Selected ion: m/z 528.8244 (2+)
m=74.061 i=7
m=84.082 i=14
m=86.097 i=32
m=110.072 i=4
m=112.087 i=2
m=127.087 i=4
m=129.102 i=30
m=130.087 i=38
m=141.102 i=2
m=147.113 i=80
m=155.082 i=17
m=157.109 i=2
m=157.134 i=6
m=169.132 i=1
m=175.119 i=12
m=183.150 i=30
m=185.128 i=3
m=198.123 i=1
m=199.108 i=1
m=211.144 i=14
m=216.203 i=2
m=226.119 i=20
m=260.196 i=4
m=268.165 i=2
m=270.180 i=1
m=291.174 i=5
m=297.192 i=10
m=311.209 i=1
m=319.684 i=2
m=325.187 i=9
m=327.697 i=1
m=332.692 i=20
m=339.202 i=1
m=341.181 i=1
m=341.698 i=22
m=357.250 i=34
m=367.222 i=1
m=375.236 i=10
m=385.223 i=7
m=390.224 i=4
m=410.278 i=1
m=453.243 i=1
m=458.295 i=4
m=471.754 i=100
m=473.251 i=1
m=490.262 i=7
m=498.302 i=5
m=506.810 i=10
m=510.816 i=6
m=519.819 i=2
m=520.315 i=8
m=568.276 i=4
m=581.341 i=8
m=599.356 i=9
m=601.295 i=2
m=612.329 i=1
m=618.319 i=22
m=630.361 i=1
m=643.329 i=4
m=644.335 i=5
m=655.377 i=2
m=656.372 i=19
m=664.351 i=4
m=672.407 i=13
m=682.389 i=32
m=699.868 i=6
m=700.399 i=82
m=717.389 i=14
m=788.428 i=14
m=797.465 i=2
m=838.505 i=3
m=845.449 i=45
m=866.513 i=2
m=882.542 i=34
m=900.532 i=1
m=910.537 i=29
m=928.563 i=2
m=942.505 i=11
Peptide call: RVELTTPIK - 99%
Formula: C47H85N13O14
Precursor error: +0.3 ppm
Intensity explained: 52%
From protein: Large ribosomal subunit protein bL9 (rplI, Q0RAR7)
Neutral mass: 1055.634 Da
Labelled peaks: y1 at 147.113 | y2 at 260.196 | y3 at 357.250 | y4 at 458.295 | y8 at 900.532 | b3 at 385.223 | b4 at 498.302 | b5 at 599.356 | b6 at 700.399 | b7 at 797.465 | b8 at 910.537 | y1-18 at 129.102 | y1-17 at 130.087 | y8-18 at 882.542 | b5-18 at 581.341 | b5-18^2 at 291.174 | b6-18 at 682.389 | b6-18^2 at 341.698 | b7-18^2 at 390.224 | a6 at 672.407 | parent-18^2 at 519.819 | parent-17^2 at 520.315 | internal TP at 199.108 | Imm-T at 74.061 | Imm-K-17 at 84.082 | Imm-L/I at 86.097 | Imm-R-17 at 112.087
Further peaks fit a co-eluting peptide: IPGAVQDTVR, 2+, precursor 528.30. Ions: y1 at 175.119 | b2 at 211.144 | b3 at 268.165 | b4 at 339.202 | y3 at 375.236 | y4 at 490.262 | y5 at 618.319 | y6 at 717.389 | y7 at 788.428 | y8 at 845.449 | y9 at 942.505

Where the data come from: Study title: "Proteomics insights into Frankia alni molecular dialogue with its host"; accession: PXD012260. Taxonomy: Frankia alni ACN14a. Digest: trypsin. Instrument | Q Exactive.